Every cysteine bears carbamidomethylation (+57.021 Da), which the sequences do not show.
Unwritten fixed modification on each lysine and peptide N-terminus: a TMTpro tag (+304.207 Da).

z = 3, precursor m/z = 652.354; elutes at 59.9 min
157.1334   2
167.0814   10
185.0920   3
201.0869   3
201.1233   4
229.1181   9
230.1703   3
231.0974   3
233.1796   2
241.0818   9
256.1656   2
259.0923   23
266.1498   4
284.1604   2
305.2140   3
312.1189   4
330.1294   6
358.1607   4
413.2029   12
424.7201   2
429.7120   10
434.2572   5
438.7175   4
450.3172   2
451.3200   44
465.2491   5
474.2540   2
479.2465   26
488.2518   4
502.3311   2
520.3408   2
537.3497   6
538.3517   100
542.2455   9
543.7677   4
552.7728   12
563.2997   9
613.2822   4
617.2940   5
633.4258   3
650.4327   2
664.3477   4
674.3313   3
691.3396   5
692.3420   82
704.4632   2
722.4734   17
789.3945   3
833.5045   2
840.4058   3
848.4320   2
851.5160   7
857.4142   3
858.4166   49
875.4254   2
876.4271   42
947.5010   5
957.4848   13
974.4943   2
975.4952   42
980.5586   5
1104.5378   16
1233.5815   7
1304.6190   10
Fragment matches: PS-H2O internal 167.0814 | PS internal 185.0920 | EA internal 201.0869 | LS internal 201.1233 | VE internal 229.1181 | EE-CO internal 231.0974 | EE-H2O internal 241.0818 | EE internal 259.0923 | PSV-H2O internal 266.1498 | PSV internal 284.1604 | intact tag 305.2140 | EEA-H2O internal 312.1189 | EEA internal 330.1294 | VEE internal 358.1607 | EPSV internal 413.2029 | b1+ 434.2572 | y1+ 451.3200 | y2-H2O+ 520.3408 | y2+ 538.3517 | PSVEE internal 542.2455 | b2+ 563.2997 | PSVEEA internal 613.2822 | y3-H2O+ 633.4258 | a3+ 664.3477 | b3-H2O+ 674.3313 | b3+ 692.3420 | y4-H2O+ 704.4632 | y4+ 722.4734 | b4+ 789.3945 | y5-H2O+ 833.5045 | a5+ 848.4320 | y5+ 851.5160 | b5-H2O+ 858.4166 | b5+ 876.4271 | a6+ 947.5010 | b6-H2O+ 957.4848 | b6+ 975.4952 | y6+ 980.5586 | b7+ 1104.5378 | b8+ 1233.5815 | b9+ 1304.6190
Best hit: EEEPSVEEALSK (99%)
PTMs: only the fixed ones | Theoretical neutral mass: 1954.0392 Da | Matched intensity: 84% | Bond coverage: 11 of 11 | Protein match: Beta-adducin (Add2, Q9QYB8) | Taxon: Mus musculus

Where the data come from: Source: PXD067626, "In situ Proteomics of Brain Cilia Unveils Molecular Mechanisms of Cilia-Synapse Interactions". Sample from Mus musculus. Experimental condition: extract: streptavidin-enriched biotinylated proteins; fraction: fraction 1. Proteins were digested with trypsin. Acquired with HCD fragmentation.